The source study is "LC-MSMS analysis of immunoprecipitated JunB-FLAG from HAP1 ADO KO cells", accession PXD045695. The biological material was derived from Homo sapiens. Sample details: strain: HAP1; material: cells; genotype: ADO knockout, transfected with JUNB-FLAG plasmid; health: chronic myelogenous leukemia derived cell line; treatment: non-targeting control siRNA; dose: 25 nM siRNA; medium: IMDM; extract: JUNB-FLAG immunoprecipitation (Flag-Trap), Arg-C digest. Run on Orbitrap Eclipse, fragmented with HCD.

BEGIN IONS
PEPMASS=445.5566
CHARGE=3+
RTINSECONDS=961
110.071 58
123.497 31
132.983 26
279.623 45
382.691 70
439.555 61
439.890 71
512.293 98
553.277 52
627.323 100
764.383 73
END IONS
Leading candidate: QQSQVHDTHVR
Est. probability: 0.90
Chemical formula: C54H87N21O19 | Explained intensity: 85% | Backbone bonds with an ion: 3 of 10 | Protein match: Cysteine-rich secretory protein LCCL domain-containing 1 (CRISPLD1, Q9H336) | Measured neutral mass: 1333.648 Da
Fragment annotation:
y5 627.323
y4 512.293
y6 764.383
prec-H2O³⁺ 13C 439.890
y6²⁺ 382.691
prec-H2O³⁺ 439.555
immonium H 110.071
b5-H2O 553.277